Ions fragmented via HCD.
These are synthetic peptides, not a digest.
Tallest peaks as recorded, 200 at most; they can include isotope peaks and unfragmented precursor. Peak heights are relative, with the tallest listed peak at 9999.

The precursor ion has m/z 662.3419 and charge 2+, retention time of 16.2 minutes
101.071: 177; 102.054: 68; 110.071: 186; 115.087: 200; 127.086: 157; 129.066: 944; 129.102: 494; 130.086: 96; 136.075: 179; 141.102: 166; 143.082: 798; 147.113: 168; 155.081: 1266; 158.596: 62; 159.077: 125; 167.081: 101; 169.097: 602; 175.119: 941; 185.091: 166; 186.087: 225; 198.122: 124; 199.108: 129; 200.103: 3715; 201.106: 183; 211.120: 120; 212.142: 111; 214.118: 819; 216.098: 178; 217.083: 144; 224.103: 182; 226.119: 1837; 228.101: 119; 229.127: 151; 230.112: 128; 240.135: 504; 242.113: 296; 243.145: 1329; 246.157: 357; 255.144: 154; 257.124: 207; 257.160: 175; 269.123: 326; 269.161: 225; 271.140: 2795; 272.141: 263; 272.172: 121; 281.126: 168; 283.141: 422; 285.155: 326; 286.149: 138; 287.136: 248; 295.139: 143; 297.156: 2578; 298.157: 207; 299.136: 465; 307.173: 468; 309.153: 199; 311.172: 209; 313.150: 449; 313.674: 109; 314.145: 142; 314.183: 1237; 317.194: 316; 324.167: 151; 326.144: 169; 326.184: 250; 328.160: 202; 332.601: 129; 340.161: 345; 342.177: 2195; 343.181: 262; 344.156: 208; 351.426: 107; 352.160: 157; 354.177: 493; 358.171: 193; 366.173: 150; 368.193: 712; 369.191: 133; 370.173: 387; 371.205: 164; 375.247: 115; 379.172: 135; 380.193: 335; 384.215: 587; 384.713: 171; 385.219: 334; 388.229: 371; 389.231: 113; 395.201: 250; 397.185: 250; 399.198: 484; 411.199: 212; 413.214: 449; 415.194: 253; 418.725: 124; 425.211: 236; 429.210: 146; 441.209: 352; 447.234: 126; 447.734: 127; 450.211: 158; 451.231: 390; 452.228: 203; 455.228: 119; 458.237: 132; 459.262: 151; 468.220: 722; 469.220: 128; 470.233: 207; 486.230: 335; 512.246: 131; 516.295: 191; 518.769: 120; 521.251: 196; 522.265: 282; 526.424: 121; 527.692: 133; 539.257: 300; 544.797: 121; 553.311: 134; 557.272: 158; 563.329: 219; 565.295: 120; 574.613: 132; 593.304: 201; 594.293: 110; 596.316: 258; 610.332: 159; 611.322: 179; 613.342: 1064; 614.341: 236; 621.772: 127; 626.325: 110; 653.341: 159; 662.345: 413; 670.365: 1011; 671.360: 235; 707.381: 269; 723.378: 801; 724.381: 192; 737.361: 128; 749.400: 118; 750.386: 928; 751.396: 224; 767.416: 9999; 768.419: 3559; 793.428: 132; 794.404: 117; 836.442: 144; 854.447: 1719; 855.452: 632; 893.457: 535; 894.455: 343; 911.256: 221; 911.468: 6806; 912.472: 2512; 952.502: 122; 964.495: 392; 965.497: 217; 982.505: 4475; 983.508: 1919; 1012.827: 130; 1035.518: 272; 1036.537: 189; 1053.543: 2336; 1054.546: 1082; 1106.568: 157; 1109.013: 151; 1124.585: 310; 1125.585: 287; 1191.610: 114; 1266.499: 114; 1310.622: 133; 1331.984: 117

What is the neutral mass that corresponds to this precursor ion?
It comes to 1322.669 Da, via (m/z − 1.00728) × 2.

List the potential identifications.
GAAAAAGSPGPGAAAAR
Reliability: very high
Runners-up: -

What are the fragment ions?
- 101.071: a2
- 115.087: int AA-CO
- 127.086: int PG-CO
- 129.066: b2
- 143.082: int AA
- 155.081: int PG
- 167.081: int SP-H2O
- 175.119: y1
- 185.091: int SP
- 200.103: b3
- 201.106: b3 isotope
- 214.118: int AAA
- 216.098: int AGS
- 224.103: int GSP-H2O
- 226.119: int PGA
- 229.127: y2-NH3
- 242.113: int GSP
- 243.145: a4
- 246.157: y2
- 271.140: b4
- 272.141: b4 isotope
- 283.141: int GPGA
- 285.155: int AAAA
- 287.136: int AAGS
- 297.156: int PGAA
- 298.157: int PGAA isotope
- 299.136: int GSPG
- 309.153: int PGPG
- 313.150: int AGSP
- 314.183: a5
- 317.194: y3
- 324.167: b5-H2O
- 342.177: b5
- 343.181: b5 isotope
- 368.193: int PGAAA
- 371.205: y4-NH3
- 380.193: int PGPGA
- 384.215: y9^2+
- 384.713: y9^2+ isotope
- 385.219: a6
- 388.229: y4
- 389.231: y4 isotope
- 395.201: b6-H2O
- 413.214: b6
- 418.725: y10-H2O^2+
- 447.234: y11-H2O^2+
- 447.734: y11-H2O^2+ isotope
- 451.231: int PGPGAA
- 452.228: b7-H2O
- 459.262: y5
- 470.233: b7
- 516.295: y6
- 539.257: b8-H2O
- 557.272: b8
- 596.316: y7-NH3
- 613.342: y7
- 614.341: y7 isotope
- 653.341: precursor-H2O^2+
- 662.345: precursor^2+
- 670.365: y8
- 750.386: y9-NH3
- 751.396: y9-NH3 isotope
- 767.416: y9
- 768.419: y9 isotope
- 836.442: y10-H2O
- 854.447: y10
- 855.452: y10 isotope
- 893.457: y11-H2O
- 894.455: y11-H2O isotope
- 911.468: y11
- 912.472: y11 isotope
- 964.495: y12-H2O
- 965.497: y12-H2O isotope
- 982.505: y12
- 983.508: y12 isotope
- 1053.543: y13
- 1054.546: y13 isotope
- 1106.568: y14-H2O
- 1124.585: y14
- 1125.585: y14 isotope

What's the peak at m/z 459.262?
The peak at m/z 459.262 is the ion y5, which here means the last 5 residues (AAAAR), charge 1+.